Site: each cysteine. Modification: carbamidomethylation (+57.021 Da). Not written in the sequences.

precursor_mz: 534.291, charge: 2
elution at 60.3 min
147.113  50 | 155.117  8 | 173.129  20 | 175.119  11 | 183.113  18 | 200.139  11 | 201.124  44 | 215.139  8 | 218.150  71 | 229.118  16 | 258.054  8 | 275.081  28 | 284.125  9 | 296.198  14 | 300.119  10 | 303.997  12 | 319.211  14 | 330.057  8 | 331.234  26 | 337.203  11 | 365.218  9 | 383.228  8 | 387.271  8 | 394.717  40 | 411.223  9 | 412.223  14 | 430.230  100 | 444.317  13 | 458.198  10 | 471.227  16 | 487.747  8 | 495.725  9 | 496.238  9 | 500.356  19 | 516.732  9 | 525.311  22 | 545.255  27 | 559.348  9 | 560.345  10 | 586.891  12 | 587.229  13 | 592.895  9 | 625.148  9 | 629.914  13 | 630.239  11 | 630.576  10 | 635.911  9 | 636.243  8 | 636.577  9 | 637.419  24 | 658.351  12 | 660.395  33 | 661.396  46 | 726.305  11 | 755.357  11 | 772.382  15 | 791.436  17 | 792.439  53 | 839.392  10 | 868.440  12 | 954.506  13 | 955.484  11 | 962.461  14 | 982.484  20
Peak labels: 147.11 -> y1 +K, 218.15 -> y2 +A, 430.23 -> y4 +PD, 545.26 -> y5 +D, 658.35 -> y6 +I, 772.38 -> y7 +N, 954.51 -> y9 +S[-18.0106]L, 183.11 -> b2 +LS[-18.0106], 296.20 -> b3 +L, 200.14 -> y2-18, 201.12 -> y2-17, 412.22 -> y4-18, 755.36 -> y7-17, 868.44 -> y8-17, 155.12 -> a2, 284.13 -> int. PDA
Candidate peptides:
- LS[-18.0106]LNIDPDAK [0.85]
Calculated mass: 1066.5659 Da; Share of listed intensity explained: 37%; Cleavages seen: 8 of 9; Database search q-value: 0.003; From protein: Endoplasmin (HSP90B1, Q95M18); Taxon: Bos taurus; Neutral mass: 1066.567 Da; Residues whose order the peaks leave open: P7-D8

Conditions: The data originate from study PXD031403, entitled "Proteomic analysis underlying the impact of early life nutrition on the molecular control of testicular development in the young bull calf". The biological source of the sample is Bos taurus. Conditions of this sample: material: testes parenchyma. The peptides come from proteins digested with trypsin. MS instrument: Q Exactive | fragmentation: HCD.